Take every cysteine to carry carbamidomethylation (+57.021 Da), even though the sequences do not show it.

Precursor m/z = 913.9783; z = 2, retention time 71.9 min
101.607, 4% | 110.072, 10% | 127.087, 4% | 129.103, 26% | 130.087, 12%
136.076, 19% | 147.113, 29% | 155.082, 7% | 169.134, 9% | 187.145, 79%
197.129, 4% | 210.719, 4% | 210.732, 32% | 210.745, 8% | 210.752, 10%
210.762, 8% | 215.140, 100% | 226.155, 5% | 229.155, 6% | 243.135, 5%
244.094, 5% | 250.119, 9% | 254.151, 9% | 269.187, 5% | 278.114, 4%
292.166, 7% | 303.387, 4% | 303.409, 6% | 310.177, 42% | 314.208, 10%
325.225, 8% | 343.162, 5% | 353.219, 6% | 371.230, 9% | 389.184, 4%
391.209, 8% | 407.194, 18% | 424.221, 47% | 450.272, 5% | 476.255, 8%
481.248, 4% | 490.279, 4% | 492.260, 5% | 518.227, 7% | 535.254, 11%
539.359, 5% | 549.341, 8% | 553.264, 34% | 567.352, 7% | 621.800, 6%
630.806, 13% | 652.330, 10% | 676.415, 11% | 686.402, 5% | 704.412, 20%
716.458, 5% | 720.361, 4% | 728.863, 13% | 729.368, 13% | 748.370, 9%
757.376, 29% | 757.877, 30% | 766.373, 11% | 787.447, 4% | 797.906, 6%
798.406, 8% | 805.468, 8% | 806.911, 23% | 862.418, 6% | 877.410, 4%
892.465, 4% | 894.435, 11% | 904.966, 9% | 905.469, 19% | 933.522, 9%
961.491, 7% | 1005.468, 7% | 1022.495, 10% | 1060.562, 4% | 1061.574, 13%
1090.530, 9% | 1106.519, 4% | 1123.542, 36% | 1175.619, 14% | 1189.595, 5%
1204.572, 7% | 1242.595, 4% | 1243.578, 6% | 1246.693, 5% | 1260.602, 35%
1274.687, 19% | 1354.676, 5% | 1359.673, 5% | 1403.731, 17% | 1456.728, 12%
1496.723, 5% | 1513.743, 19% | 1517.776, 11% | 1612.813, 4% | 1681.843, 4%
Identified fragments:
ion	m/z
y1 +K	147.113
y2 +Y	310.177
y3 +N	424.221
y4 +E	553.264
y5 +V	652.330
y6 +N	766.373
y7 +Q	894.435
y8 +Q	1022.495
y9 +T	1123.542
y10 +H	1260.602
y10++	630.806
y11 +V	1359.673
y12 +P	1456.728
y12++	728.863
y13 +G	1513.743
y13++	757.376
y14 +V	1612.813
y14++	806.911
b2 +TL	215.140
b3 +V	314.208
b4 +G	371.230
b6 +PV	567.352
b7 +H	704.412
b8 +T	805.468
b9 +Q	933.522
b10 +Q	1061.574
b11 +N	1175.619
b12 +V	1274.687
b13 +E	1403.731
b14 +N	1517.776
y1-H2O	129.103
y1-NH3	130.087
y2-H2O	292.166
y3-NH3	407.194
y4-H2O	535.254
y6-H2O	748.370
y7-NH3	877.410
y8-NH3	1005.468
y9-NH3	1106.519
y10-H2O	1242.595
y10-NH3	1243.578
y10-H2O++	621.800
y13-NH3	1496.723
y14-H2O++	797.906
b2-H2O	197.129
b4-H2O	353.219
b5-H2O	450.272
b6-H2O	549.341
b7-H2O	686.402
b8-H2O	787.447
a2	187.145
a6	539.359
a7	676.415
a12	1246.693
precursor-H2O++	904.966
precursor-NH3++	905.469
int GP-CO	127.087
int GP	155.082
int EN	244.094
int NY-CO	250.119
int VGP	254.151
int NY	278.114
int NVE	343.162
int GPVH	391.209
H immonium	110.072
Y immonium	136.076
y12++ M+1	729.368
y13++ M+1	757.877
y14-H2O++ M+1	798.406
Best candidate: TLVGPVHTQQNVENYK (0.99)
Mods: none | Calculated mass: 1825.9323 Da | Precursor mass error: +5.4 ppm | Explained intensity: 83% | Bonds covered: 14 of 15 | Residues whose order the peaks leave open: T1-L2

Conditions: The sample derives from Drosophila melanogaster. Proteins were subjected to digestion with trypsin. Fragmentation was done with HCD.